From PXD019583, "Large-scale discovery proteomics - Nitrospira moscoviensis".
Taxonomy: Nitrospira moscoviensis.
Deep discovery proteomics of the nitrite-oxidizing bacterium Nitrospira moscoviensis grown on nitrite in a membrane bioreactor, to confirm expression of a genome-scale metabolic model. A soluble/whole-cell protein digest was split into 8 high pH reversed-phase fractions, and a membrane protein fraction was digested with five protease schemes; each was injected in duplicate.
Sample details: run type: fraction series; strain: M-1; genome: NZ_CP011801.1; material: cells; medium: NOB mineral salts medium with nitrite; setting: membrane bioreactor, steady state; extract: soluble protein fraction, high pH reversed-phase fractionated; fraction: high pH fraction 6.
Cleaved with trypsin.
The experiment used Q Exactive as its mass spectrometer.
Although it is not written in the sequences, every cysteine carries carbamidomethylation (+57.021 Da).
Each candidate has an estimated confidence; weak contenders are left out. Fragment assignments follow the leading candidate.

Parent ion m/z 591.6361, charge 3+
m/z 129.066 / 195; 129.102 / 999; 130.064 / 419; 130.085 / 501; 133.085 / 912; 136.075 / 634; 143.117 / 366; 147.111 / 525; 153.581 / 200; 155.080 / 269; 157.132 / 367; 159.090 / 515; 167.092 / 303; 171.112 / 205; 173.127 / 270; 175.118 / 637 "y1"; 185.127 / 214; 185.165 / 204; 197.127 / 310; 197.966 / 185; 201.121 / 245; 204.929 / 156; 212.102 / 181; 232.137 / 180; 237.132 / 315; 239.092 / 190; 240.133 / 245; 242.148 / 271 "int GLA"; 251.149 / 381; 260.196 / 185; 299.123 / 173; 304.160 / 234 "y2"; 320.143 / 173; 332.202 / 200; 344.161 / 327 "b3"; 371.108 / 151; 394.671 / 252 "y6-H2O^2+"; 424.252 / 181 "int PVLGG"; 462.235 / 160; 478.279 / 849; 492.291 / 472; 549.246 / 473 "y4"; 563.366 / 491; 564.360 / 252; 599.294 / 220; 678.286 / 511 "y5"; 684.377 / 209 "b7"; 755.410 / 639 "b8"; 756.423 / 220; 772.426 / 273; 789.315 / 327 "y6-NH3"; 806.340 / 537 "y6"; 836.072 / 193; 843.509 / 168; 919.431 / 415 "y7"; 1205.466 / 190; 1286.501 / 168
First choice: M(+15.99)PVLGGLAVLQEMNER
Estimated confidence: 0.99
Modifications: oxidation on M1 | Formula: C75H129N21O24S2 | Theoretical neutral mass: 1771.8961 Da | Explained intensity: 26% | Bond coverage: 9 of 15 | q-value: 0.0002 | From protein: Response regulatory domain-containing protein (NITMOv2_4041, A0A0K2GHK2) | Position in protein: 115-130 | Observed mass: 1771.886 Da | Order not shown by the fragments: M1-V3, L4-L7, M13-N14